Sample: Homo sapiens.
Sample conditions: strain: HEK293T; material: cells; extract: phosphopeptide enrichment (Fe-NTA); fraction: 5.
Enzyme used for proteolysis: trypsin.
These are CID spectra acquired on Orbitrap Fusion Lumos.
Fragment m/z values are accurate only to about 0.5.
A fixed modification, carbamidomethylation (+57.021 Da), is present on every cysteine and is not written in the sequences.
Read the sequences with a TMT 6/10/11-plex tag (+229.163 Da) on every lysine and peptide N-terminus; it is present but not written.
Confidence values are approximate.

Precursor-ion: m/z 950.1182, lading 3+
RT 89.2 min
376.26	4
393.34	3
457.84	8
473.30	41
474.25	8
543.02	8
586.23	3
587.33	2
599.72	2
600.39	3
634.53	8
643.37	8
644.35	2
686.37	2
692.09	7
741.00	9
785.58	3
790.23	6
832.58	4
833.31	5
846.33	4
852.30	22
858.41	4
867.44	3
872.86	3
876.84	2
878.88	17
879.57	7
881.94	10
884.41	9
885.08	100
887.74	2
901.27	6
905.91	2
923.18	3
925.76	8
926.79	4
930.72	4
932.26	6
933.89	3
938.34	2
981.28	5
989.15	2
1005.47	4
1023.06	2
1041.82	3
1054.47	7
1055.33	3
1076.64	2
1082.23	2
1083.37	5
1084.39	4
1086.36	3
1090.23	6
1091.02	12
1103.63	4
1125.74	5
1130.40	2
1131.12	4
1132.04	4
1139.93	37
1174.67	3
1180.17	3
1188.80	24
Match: KVVEAVNS(ph)DS(ph)DS(ph)EFGIPK
Est. probability: 0.98
Modified residues: phosphorylation on S8, phosphorylation on S10 and phosphorylation on S12
Elemental formula: C107[13C]12H196N24[15N]3O46P3
Monoisotopic mass: 2847.3354 Da
Mass error: -0.9 ppm
Share of listed intensity explained: 38%
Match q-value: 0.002
Protein: DNA topoisomerase 2-beta (TOP2B, Q02880)
Position in protein: 1515-1532
Species: Homo sapiens
Neutral mass: 2847.333 Da
Peak assignments: y2 (473.30) | b16-98^2 (1139.93) | b16^2 (1188.80) | b11^2 (881.94) | b9^2 (741.00) | b6^2 (543.02) | y4 (643.37) | y2 isotope (474.25) | b8-98^2 (634.53) | b14-98^2 (1054.47) | b9-98^2 (692.09) | y13^2 (932.26) | y1 (376.26) | b3 (785.58) | y7 (1086.36) | y3 (586.23) | y4 isotope (644.35) | b2 (686.37)